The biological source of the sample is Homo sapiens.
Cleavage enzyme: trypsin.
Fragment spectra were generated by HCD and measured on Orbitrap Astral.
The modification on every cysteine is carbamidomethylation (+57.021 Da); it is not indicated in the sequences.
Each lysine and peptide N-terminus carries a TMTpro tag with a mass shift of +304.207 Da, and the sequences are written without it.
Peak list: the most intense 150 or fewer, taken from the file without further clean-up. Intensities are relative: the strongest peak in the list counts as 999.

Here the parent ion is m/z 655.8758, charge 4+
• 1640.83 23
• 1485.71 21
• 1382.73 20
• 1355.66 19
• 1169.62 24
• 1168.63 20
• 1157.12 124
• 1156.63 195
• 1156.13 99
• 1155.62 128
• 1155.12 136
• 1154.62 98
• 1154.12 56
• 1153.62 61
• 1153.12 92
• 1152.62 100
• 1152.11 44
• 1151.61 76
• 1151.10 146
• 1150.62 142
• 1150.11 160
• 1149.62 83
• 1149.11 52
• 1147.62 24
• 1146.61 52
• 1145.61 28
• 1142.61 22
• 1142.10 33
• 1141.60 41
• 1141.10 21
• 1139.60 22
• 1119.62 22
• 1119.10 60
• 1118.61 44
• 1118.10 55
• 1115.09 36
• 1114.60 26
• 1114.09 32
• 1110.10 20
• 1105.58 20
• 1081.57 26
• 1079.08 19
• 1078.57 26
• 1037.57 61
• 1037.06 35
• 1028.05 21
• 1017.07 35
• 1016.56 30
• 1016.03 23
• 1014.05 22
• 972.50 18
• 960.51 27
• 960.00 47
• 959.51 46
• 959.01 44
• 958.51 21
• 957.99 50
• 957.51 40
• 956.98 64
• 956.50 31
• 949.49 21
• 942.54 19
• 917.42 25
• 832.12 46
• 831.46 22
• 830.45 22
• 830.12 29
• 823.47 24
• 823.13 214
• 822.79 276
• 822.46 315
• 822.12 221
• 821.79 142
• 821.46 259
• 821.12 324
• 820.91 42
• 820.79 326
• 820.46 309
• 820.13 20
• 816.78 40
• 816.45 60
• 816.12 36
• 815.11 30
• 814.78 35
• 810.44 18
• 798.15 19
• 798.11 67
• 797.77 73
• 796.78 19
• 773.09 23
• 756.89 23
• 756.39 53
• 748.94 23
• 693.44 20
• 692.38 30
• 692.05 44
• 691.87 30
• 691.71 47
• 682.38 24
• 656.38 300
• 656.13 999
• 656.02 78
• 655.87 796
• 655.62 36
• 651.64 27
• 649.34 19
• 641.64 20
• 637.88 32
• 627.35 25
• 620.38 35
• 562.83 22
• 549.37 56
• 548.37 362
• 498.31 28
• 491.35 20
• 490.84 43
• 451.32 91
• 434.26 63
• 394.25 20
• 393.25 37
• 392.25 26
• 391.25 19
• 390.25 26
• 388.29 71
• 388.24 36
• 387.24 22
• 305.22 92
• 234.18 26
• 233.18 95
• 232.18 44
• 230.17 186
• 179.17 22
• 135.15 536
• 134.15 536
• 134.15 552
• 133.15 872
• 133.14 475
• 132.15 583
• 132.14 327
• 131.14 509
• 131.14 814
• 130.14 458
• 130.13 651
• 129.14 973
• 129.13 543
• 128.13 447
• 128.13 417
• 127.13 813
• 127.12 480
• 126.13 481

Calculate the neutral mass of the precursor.
Computed: 2619.474 Da. Method: (m/z − 1.00728) × 4.

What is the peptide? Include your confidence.
EKEEEEEEKPK [99%]

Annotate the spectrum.
126.13: tag reporter, 127.12: tag reporter, 127.13: tag reporter, 128.13: tag reporter, 128.13: tag reporter, 129.13: tag reporter, 129.14: tag reporter, 130.13: tag reporter, 130.14: tag reporter, 131.14: tag reporter, 131.14: tag reporter, 132.14: tag reporter, 132.15: tag reporter, 133.14: tag reporter, 133.15: tag reporter, 134.15: tag reporter, 134.15: tag reporter, 135.15: tag reporter, 305.22: whole tag, 434.26: b(1), 451.32: y(1), 490.84: y(3) 2+, 491.35: y(3) 2+ M+1, 498.31: b(3) 2+, 548.37: y(2), 549.37: y(2) M+1, 562.83: b(4) 2+, 627.35: b(5) 2+, 691.71: b(9) 3+, 691.87: b(6) 2+, 692.05: b(9) 3+ M+1, 692.38: b(9) 3+ M+2, 748.94: y(7) 2+, 756.39: b(7) 2+, 756.89: b(7) 2+ M+1, 820.91: b(8) 2+, 1028.05: b(9)-H2O 2+, 1037.06: b(9) 2+, 1037.57: b(9) 2+ M+1, 1382.73: b(6), 1640.83: b(8)

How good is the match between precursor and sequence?
The computed m/z is 655.8760; the error is therefore -0.3 ppm.